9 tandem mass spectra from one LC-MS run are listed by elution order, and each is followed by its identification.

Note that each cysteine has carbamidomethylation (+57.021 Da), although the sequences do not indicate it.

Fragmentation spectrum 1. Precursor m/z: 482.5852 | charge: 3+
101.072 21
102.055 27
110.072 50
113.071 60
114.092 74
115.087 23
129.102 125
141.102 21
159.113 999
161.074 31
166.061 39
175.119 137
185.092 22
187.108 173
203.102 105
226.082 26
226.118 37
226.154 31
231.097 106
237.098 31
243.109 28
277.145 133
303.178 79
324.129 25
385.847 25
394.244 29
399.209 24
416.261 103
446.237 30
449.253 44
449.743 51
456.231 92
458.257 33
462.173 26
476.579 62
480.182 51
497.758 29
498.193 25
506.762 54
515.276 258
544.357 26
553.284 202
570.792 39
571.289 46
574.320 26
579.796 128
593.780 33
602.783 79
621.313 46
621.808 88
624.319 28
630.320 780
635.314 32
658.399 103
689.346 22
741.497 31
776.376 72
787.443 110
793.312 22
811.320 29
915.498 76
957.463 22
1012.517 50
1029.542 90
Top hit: SVTENQENKLQR (99%)
Mods: none | Molecular formula: C58H100N20O23 | Explained intensity: 70% | Residues the ladder does not order: S1-V2
Peaks accounted for:
101.072	imm(Q)
102.055	imm(E)
159.113	a2+
175.119	y1+
187.108	b2+
203.102	int TE-CO
231.097	int TE
243.109	int NQ
303.178	y2+
416.261	y3+
449.253	y7-H2O++
449.743	y7-NH3++
458.257	y7++
476.579	p-H2O+++
506.762	y8-NH3++
515.276	y8++
544.357	y4+
570.792	y9-H2O++
571.289	y9-NH3++
579.796	y9++
621.313	y10-H2O++
621.808	y10-NH3++
630.320	y10++
658.399	y5+
787.443	y6+
915.498	y7+
1012.517	y8-NH3+
1029.542	y8+

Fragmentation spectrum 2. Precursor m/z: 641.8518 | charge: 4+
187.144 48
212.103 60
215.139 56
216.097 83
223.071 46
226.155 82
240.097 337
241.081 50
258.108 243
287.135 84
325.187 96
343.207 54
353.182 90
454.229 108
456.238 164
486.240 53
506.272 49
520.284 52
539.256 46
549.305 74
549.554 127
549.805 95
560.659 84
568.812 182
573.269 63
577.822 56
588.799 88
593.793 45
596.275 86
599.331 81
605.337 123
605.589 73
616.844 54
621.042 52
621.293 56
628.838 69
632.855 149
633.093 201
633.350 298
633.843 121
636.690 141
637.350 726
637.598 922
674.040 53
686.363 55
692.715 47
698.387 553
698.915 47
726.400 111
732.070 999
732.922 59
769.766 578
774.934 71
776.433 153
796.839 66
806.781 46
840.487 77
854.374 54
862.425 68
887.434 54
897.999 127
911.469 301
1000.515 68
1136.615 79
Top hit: EQITGQIDKSTVKPKPQLSHSSR (99%)
Mods: none | Molecular formula: C109H186N34O37 | Explained intensity: 73% | Residues the ladder does not order: E1-Q2, G5-Q6, T11-V12, P16-Q17, H20-R23
Peaks accounted for:
187.144	int IT-CO
215.139	int IT
226.155	int KP
240.097	b2-H2O+
241.081	b2-NH3+
258.108	b2+
287.135	y5++
353.182	b3-H2O+
454.229	b4-H2O+
456.238	y8++
486.240	y4+
520.284	y9++
549.305	y20++++
549.554	y20++++ isotope
549.805	y20++++ 2nd isotope
560.659	y15+++
568.812	y10++
573.269	y5+
632.855	y11++
636.690	y17+++
637.350	p-H2O++++
637.598	p-NH3++++
686.363	y6+
698.387	y19+++
732.070	y20+++
732.922	y13++
769.766	y21+++
776.433	y14++
840.487	y15++
897.999	y16++
911.469	y8+
1136.615	y10+

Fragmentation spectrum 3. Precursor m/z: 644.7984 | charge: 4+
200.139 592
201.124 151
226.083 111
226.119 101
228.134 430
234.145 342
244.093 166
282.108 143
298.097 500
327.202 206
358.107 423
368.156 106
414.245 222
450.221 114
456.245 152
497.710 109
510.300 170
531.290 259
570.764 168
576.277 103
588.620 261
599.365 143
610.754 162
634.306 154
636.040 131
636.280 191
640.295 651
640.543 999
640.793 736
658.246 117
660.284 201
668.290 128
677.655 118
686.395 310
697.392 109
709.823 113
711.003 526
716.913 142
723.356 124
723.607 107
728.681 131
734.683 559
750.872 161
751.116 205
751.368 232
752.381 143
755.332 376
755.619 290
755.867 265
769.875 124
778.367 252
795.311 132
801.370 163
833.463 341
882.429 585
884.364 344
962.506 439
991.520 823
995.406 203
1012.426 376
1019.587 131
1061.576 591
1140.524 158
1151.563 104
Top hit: QDMATEHPQAEVVKQESSMSESK (99%)
Mods: none | Molecular formula: C104H170N30O42S2 | Explained intensity: 51% | Residues the ladder does not order: Q1-D2, T5-E6, P8-Q9, A10-V13, S18-M19, S20-E21, S22-K23
Peaks accounted for:
226.083	b2-H2O+
226.119	int PQ
234.145	y2+
244.093	b2+
358.107	b3-NH3+
368.156	int TEH
450.221	y4+
497.710	y9-H2O++
570.764	y10++
588.620	y16+++
610.754	b11-H2O++
634.306	y17+++
640.295	p-H2O++++
640.543	p-NH3++++
640.793	p-NH3++++ isotope
658.246	b6-H2O+
660.284	b12-H2O++
668.290	y6+
709.823	b13-H2O++
711.003	y19+++
734.683	y20+++
755.332	y7+
769.875	y14++
778.367	y21+++
795.311	b7-H2O+
882.429	y16++
884.364	y8+
995.406	y9-NH3+
1012.426	y9+
1140.524	y10+

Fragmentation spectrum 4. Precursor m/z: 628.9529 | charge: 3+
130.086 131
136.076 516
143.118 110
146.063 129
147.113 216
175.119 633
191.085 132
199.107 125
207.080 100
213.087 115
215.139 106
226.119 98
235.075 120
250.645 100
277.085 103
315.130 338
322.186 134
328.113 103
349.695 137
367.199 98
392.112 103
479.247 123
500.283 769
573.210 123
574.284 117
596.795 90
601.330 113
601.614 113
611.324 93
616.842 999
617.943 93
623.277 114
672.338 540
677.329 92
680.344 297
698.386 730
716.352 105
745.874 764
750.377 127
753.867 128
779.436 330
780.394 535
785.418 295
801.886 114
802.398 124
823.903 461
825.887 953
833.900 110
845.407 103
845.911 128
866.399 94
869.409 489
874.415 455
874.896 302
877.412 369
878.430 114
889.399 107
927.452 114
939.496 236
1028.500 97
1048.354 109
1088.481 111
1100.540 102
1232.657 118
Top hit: M[Oxidation]SCFSRPSMSPTPLDR (99%)
Mods: oxidation on M1 | Molecular formula: C77H125N23O26S3 | Explained intensity: 39% | Residues the ladder does not order: S5-R6, P7-M9, P13-D15
Peaks accounted for:
175.119	y1+
207.080	a2+
235.075	b2+
250.645	y4++
349.695	y6++
500.283	y4+
601.330	y5+
623.277	p-NH3+++
672.338	y12++
698.386	y6+
745.874	y13++
785.418	y7+
825.887	y14++
869.409	y15++
1100.540	y10+

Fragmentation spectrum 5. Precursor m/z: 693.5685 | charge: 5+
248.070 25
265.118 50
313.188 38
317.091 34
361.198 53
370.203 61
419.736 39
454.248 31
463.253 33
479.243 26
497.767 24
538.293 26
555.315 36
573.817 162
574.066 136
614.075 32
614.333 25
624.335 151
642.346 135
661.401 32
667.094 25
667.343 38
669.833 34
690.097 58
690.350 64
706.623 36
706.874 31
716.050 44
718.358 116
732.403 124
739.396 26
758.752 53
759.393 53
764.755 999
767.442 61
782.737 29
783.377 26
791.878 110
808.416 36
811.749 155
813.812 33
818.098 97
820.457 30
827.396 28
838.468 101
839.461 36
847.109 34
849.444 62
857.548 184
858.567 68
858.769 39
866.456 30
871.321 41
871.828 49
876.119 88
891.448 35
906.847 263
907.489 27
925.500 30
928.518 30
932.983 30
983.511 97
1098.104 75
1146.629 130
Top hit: QAILESPVSSCPPELANHPDAQHKPGTILTKK (90%)
Mods: only the fixed ones | Molecular formula: C151H247N43O48S | Explained intensity: 51% | Residues the ladder does not order: Q1-I3, L4-E5, P13-L15, A16-H18, P19-D20, A21-K24, P25-K32
Peaks accounted for:
248.070	int SC
313.188	b3+
538.293	b5-NH3+
555.315	b5+
624.335	b6-H2O+
642.346	b6+
661.401	y12++
732.403	y20+++
739.396	b7+
764.755	y21+++
767.442	y14++
818.098	y22+++
820.457	b8-H2O+
838.468	b8+
847.109	y23+++
857.548	y8+
876.119	y24+++
907.489	b9-H2O+
925.500	b9+
928.518	y17++
1098.104	y20++
1146.629	y21++

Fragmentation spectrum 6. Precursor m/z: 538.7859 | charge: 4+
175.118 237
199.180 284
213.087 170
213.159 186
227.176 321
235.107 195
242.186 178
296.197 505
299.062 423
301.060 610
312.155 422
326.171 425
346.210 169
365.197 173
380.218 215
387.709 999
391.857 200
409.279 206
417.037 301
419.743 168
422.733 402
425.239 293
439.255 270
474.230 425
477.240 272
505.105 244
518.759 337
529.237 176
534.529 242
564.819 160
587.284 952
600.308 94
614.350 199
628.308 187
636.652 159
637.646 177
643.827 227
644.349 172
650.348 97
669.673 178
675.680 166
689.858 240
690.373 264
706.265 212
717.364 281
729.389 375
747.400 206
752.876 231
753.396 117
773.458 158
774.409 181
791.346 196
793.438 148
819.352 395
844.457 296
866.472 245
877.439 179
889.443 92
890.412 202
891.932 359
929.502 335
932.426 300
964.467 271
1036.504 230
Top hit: KLKDYAFIHFDERDGAVK (99%)
Mods: none | Molecular formula: C99H150N26O28 | Explained intensity: 30% | Residues the ladder does not order: K1-L2, D4-Y5, E12-K18
Peaks accounted for:
242.186	b2+
387.709	y7++
391.857	y10+++
518.759	y9++
534.529	p-NH3++++
587.284	y10++
637.646	y16+++
643.827	y11++
689.858	b11++
717.364	y12++
752.876	y13++
774.409	y7+
866.472	b7+
889.443	y8+
891.932	y15++
1036.504	y9+

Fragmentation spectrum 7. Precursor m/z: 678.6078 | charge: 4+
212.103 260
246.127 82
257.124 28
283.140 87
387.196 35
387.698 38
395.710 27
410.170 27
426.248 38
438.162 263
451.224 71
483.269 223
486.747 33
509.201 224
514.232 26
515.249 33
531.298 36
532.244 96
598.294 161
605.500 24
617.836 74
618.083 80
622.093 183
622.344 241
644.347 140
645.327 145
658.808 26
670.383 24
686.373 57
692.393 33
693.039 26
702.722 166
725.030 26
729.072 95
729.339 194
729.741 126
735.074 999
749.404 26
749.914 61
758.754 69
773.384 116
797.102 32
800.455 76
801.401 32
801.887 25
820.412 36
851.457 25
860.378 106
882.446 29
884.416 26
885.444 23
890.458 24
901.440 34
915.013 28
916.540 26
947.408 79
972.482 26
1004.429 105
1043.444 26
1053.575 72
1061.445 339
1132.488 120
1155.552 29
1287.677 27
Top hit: [Gln->pyro-Glu]-QDPNAPPQNRIPLPELKDSDKLDK (90%)
Mods: cyclisation to pyroglutamate on the N-terminus | Molecular formula: C118H191N33O40 | Explained intensity: 44% | Residues the ladder does not order: Q1-D2, P3-N4, Q8-I11, P12-L13, P14-E15, D18-K24
Peaks accounted for:
283.140	int PNA
410.170	a4+
438.162	b4+
509.201	b5+
531.298	y9++
622.093	y22++++
622.344	y22++++ isotope
644.347	y11++
670.383	y17+++
702.722	y18+++
735.074	y19+++
749.404	y13++
758.754	y20+++
820.412	y7+
882.446	b16++
1053.575	y18++
1287.677	y11+

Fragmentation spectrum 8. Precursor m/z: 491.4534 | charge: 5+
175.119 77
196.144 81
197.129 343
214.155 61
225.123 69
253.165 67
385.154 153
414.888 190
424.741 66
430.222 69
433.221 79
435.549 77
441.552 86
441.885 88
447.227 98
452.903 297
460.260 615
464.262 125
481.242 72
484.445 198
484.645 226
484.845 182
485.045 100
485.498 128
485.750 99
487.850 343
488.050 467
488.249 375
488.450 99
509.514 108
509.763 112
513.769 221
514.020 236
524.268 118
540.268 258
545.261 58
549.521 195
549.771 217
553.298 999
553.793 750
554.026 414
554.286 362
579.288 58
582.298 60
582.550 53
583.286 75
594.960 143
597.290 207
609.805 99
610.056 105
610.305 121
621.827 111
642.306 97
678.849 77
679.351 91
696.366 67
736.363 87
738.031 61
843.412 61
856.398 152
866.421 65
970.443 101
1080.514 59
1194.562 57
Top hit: QLCLRPDVDNHWALRDFAAR (99%)
Mods: only the fixed ones | Molecular formula: C107H165N35O30S | Explained intensity: 50% | Residues the ladder does not order: Q1-L2, C3-R5, L14-R15, F17-A19
Peaks accounted for:
175.119	y1+
214.155	a2+
225.123	b2-NH3+
385.154	b3-NH3+
414.888	y10+++
424.741	y7++
430.222	int CLR
433.221	b7-H2O++
452.903	y11+++
460.260	y8++
464.262	y4+
487.850	p-H2O^5
488.050	p-NH3^5
488.249	p-NH3^5 isotope
488.450	p-NH3^5 2nd isotope
524.268	y13+++
540.268	b9-H2O++
553.298	y9++
579.288	y5+
594.960	y15+++
597.290	b10-H2O++
621.827	y10++
678.849	y11++
679.351	y11++ isotope
736.363	y12++
738.031	y18+++
843.412	y14++
866.421	b7-NH3+
1080.514	b9-NH3+
1194.562	b10-NH3+

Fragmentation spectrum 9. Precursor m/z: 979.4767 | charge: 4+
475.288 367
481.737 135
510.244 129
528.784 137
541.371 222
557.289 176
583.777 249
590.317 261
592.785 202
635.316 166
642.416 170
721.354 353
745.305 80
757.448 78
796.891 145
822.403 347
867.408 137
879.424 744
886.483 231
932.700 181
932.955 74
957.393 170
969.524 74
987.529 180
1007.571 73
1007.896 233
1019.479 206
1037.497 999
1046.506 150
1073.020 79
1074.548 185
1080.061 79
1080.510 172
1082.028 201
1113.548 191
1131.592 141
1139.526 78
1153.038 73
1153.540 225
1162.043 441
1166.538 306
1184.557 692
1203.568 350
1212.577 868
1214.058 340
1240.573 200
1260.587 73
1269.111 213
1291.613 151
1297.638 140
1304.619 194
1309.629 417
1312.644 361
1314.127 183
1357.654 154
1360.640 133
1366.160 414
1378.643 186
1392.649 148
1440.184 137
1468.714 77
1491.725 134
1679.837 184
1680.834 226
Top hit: VLTKVTDETSGCSLTCAQFHPDGLIFGTGTMDSQIK (99%)
Mods: only the fixed ones | Molecular formula: C167H268N44O58S3 | Explained intensity: 81% | Residues the ladder does not order: V1-V5, Q18-H20, P21-L24, G27-T28, S33-K36
Peaks accounted for:
475.288	y4+
481.737	y9-H2O++
510.244	y10-H2O++
528.784	b10-H2O++
541.371	b5+
557.289	b11-H2O++
583.777	y11-H2O++
590.317	y5+
592.785	y11++
642.416	b6+
721.354	y6+
757.448	b7+
796.891	b15++
822.403	y7+
879.424	y8+
886.483	b8+
969.524	b9-H2O+
987.529	b9+
1019.479	y10-H2O+
1037.497	y10+
1046.506	y19++
1073.020	y20-H2O++
1074.548	b10+
1082.028	y20++
1131.592	b11+
1153.038	y21-H2O++
1153.540	y21-NH3++
1162.043	y21++
1166.538	y11-H2O+
1184.557	y11+
1203.568	y22-H2O++
1212.577	y22++
1260.587	y23-NH3++
1269.111	y23++
1291.613	b12+
1297.638	y12+
1309.629	b24++
1312.644	y24++
1357.654	b25-NH3++
1360.640	b13-H2O+
1366.160	b25++
1378.643	b13+
1392.649	y25++
1491.725	b14+
1679.837	y16+
1680.834	y16+ isotope

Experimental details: Sample species: Homo sapiens. Protein cleavage by trypsin. Fragmentation | HCD.